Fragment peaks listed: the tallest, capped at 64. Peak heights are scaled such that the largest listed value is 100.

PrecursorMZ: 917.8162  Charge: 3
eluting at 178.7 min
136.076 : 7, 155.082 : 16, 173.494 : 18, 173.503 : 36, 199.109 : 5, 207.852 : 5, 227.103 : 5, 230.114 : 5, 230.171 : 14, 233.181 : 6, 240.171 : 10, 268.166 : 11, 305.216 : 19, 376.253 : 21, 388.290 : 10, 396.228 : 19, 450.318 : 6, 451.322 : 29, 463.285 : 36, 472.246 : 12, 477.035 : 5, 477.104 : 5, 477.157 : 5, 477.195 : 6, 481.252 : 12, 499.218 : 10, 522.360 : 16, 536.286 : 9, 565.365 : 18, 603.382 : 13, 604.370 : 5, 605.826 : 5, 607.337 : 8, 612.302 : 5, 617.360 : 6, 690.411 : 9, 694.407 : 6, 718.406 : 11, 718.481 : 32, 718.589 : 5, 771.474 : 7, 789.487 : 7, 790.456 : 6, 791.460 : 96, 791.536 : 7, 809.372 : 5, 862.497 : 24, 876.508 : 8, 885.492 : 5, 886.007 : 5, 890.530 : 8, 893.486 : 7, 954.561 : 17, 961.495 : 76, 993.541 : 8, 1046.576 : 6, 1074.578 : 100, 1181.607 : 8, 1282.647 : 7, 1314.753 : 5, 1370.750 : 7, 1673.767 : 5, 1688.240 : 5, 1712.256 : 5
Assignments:
451.322  y1 +K(tmtpro)
565.365  y2 +N
694.407  y3 +E
791.460  y4 +P
862.497  y5 +A
993.541  y6 +M
1181.607  y8 +GM
1282.647  y9 +T
376.253  b1 +(tmtpro)-A
463.285  b2 +S
617.360  b4 +PG
718.406  b5 +T
961.495  b7 +QD
1074.578  b8 +L
690.411  a5
155.082  int. PG
199.109  int. PE-CO
227.103  int. PE
230.114  int. TQ
268.166  int. LPG
396.228  int. PGIQ
499.218  int. PGTQD
612.302  int. PGTQDL
305.216  cleaved tag
Match: (tmtpro)-ASPGTQDLPGIQTGMMAPENK(tmtpro)
ID confidence: 99%
PTMs: a TMTpro tag on the N-terminus and a TMTpro tag on K21 | Chemical formula: C105[13C]14H197N27[15N]4O38S2 | Calculated monoisotopic mass: 2750.4228 Da | Mass error: +1.4 ppm | Share of listed intensity explained: 60% | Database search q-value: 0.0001 | Protein: Centrosomal protein of 170 kDa (Cep170, Q6A065) | Residues: 311-331 | Organism: Mus musculus | Measured neutral mass: 2750.427 Da | Order taken from the database: P3-G4, Q6-D7, P9-Q12, G14-M15

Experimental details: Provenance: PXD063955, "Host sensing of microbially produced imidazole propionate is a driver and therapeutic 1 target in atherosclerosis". The sample was sourced from Mus musculus. Digest: trypsin. The instrument was Orbitrap Fusion, and the fragmentation method was HCD.